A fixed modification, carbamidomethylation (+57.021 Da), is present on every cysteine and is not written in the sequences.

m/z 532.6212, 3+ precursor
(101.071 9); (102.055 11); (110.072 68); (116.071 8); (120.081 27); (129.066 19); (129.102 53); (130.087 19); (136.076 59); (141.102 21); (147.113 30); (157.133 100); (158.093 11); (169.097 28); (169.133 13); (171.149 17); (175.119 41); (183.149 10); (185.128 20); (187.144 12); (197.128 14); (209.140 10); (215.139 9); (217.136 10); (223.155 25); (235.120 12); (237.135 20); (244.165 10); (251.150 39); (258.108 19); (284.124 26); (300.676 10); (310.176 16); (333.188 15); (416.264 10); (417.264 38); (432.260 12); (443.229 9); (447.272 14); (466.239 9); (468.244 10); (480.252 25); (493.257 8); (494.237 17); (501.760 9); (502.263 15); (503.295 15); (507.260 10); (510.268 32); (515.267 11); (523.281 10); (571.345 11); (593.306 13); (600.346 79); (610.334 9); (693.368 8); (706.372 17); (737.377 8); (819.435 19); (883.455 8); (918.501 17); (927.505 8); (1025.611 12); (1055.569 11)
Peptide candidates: {"ALGAEVHVLTHSAYK": "99%"}
Formula: C72H114N20O21 | Monoisotopic mass: 1594.8467 Da | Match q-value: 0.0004 | Organism: Neurospora crassa | Neutral mass: 1594.842 Da | Residues the ladder does not order: A1-L2, G3-V6, L9-H11, S12-A13
Assigned peaks:
E immonium 102.055
H immonium 110.072
y1-H2O 129.102
y1-NH3 130.087
Y immonium 136.076
y1 147.113
a2 157.133
b2 185.128
internal GAE 258.108
y2 310.176
y4 468.244
b6-H2O 523.281
y13^2 706.372
y7 819.435
y8 918.501
y9 1055.569

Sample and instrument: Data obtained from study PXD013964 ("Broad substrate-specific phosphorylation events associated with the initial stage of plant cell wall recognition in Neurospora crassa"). This sample is of Neurospora crassa origin. The digestion used trypsin. Acquired on Q Exactive.